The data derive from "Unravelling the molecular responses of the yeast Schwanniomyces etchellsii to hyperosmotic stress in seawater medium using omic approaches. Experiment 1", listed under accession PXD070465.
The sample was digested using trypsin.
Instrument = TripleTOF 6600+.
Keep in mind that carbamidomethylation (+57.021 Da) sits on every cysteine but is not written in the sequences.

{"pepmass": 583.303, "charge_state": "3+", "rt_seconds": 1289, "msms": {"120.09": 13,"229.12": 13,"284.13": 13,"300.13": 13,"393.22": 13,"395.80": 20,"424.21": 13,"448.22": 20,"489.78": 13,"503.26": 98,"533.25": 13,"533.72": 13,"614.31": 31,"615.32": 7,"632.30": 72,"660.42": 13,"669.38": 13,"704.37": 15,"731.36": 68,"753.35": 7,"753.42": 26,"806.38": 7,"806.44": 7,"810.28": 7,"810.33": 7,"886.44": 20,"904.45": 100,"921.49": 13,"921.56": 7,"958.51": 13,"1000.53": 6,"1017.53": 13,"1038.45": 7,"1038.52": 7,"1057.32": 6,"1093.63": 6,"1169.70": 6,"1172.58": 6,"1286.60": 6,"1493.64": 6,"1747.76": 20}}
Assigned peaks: {"y(5)": 503.26, "y(6)": 632.30, "y(7)": 731.36, "y(10)": 958.51, "b(4)": 448.22, "b(10)": 904.45, "b(11)": 1017.53, "b(6)-17": 615.32, "b(10)-18": 886.44, "b(11)-17": 1000.53}
Proposed peptides:
1. QGYVLATGGGIVEGAEAR: highly likely, 90%
Monoisotopic mass: 1746.8901 Da
Share of listed intensity explained: 54%
Cleavages seen: 6 of 17
Precursor neutral mass: 1746.887 Da
Order not fixed by the main ion series: Q1-V4, L5-G8, G14-R18